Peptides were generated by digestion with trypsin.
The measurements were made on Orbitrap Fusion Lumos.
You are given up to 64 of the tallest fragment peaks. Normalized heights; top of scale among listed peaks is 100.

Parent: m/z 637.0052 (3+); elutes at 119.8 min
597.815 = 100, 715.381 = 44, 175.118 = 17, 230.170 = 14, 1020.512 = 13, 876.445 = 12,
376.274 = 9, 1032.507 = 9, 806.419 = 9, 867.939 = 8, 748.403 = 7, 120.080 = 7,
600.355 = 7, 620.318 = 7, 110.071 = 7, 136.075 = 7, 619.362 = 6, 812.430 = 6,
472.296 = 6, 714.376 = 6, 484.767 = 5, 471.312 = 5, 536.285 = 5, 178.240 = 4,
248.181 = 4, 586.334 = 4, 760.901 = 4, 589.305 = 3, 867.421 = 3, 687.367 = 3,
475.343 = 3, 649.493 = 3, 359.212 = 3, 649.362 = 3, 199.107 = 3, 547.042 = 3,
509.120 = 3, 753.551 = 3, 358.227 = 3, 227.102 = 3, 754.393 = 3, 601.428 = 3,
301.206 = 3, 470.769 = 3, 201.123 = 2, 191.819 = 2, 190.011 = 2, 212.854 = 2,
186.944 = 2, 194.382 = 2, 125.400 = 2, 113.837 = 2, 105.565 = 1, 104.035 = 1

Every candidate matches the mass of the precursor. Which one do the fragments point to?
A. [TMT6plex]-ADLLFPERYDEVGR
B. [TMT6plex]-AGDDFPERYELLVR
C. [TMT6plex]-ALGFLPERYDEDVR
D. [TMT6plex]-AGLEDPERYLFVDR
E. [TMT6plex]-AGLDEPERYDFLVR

D - [TMT6plex]-AGLEDPERYLFVDR.

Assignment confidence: 99%
Peak labels:
175.118 → y1 +R
536.285 → y4 +FVD
649.362 → y5 +L
484.767 → y7²⁺ +RY
597.815 → y9²⁺ +PE
301.206 → b1 +[TMT6plex]-A
358.227 → b2 +G
471.312 → b3 +L
600.355 → b4 +E
715.381 → b5 +D
812.430 → b6 +P
687.367 → b10²⁺
760.901 → b11²⁺ +F
867.939 → b13²⁺ +VD
589.305 → y9-NH3²⁺
199.107 → int(PE-CO)
227.102 → int(PE)
806.419 → int(PERYLF)
120.080 → imm(F)
136.075 → imm(Y)
230.170 → intact tag